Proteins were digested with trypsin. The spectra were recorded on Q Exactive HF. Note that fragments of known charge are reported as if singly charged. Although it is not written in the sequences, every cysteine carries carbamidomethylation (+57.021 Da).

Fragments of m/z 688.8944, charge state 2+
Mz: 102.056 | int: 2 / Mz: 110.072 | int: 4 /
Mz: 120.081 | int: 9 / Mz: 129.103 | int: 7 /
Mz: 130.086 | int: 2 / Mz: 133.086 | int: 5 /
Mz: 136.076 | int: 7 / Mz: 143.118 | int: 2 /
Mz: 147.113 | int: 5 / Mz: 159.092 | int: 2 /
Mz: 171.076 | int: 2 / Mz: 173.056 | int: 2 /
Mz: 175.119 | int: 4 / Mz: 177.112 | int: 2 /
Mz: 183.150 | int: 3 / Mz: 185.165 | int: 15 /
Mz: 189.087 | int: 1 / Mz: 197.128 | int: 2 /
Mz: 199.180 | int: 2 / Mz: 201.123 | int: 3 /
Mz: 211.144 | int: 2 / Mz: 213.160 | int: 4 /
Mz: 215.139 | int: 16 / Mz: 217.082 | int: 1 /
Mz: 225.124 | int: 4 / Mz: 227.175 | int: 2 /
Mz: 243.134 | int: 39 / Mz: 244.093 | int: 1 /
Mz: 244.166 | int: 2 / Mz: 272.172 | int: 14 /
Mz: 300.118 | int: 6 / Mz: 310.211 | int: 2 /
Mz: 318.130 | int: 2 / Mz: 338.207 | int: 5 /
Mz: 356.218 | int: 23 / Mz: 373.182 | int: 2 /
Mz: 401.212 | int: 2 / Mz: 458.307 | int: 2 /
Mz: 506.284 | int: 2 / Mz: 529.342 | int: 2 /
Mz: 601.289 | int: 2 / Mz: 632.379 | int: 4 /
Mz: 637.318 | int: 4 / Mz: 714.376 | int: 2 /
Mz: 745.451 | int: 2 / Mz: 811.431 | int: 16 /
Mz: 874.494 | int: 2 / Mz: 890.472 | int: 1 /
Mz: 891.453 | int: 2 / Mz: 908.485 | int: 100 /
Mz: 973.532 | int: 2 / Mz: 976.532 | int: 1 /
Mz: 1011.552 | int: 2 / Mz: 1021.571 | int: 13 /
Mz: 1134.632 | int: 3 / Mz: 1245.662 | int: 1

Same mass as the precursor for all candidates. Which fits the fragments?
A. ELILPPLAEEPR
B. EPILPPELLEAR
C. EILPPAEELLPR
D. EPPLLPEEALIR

Result: A, ELILPPLAEEPR.

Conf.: 0.99
Peak assignments:
  102.056 a1
  175.119 y1
  183.150 internal-LP-CO
  199.180 internal-LI-CO
  211.144 internal-LP
  215.139 a2
  225.124 b2-H2O
  227.175 internal-LI
  243.134 b2
  272.172 y2
  338.207 b3-H2O
  356.218 b3
  401.212 y3
  601.289 y5
  637.318 internal-PPLAEE
  714.376 y6
  811.431 y7
  890.472 y8-H2O
  891.453 y8-NH3
  908.485 y8
  1021.571 y9